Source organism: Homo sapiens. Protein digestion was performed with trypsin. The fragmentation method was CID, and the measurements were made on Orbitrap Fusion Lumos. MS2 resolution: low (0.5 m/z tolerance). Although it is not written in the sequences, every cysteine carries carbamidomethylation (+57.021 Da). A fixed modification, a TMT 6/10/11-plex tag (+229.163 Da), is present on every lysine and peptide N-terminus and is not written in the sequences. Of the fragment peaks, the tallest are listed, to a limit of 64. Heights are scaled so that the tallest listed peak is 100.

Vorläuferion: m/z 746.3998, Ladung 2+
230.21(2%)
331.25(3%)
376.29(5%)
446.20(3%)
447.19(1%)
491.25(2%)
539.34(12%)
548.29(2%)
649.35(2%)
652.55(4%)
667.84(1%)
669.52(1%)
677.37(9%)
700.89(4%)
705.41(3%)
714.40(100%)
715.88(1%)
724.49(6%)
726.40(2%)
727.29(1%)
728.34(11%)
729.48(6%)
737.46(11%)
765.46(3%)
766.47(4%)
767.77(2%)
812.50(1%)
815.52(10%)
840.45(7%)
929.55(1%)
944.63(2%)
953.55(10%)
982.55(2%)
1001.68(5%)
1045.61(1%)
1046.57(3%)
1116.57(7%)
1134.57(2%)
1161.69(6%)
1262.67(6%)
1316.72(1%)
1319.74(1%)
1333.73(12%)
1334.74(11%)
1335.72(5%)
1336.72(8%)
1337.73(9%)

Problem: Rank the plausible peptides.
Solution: TCGEYIYK
Estimated confidence: 99%

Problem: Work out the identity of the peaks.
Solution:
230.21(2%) n/a
331.25(3%) b(1)
376.29(5%) y(1)
446.20(3%) n/a
447.19(1%) n/a
491.25(2%) b(2)
539.34(12%) y(2)
548.29(2%) b(3)
649.35(2%) n/a
652.55(4%) y(3)
667.84(1%) n/a
669.52(1%) n/a
677.37(9%) b(4)
700.89(4%) n/a
705.41(3%) n/a
714.40(100%) n/a
715.88(1%) n/a
724.49(6%) n/a
726.40(2%) n/a
727.29(1%) n/a
728.34(11%) n/a
729.48(6%) n/a
737.46(11%) parent-H2O++
765.46(3%) n/a
766.47(4%) n/a
767.77(2%) n/a
812.50(1%) n/a
815.52(10%) y(4)
840.45(7%) b(5)
929.55(1%) n/a
944.63(2%) n/a
953.55(10%) b(6)
982.55(2%) n/a
1001.68(5%) y(6)
1045.61(1%) n/a
1046.57(3%) n/a
1116.57(7%) b(7)
1134.57(2%) n/a
1161.69(6%) y(7)
1262.67(6%) n/a
1316.72(1%) n/a
1319.74(1%) n/a
1333.73(12%) n/a
1334.74(11%) n/a
1335.72(5%) n/a
1336.72(8%) n/a
1337.73(9%) n/a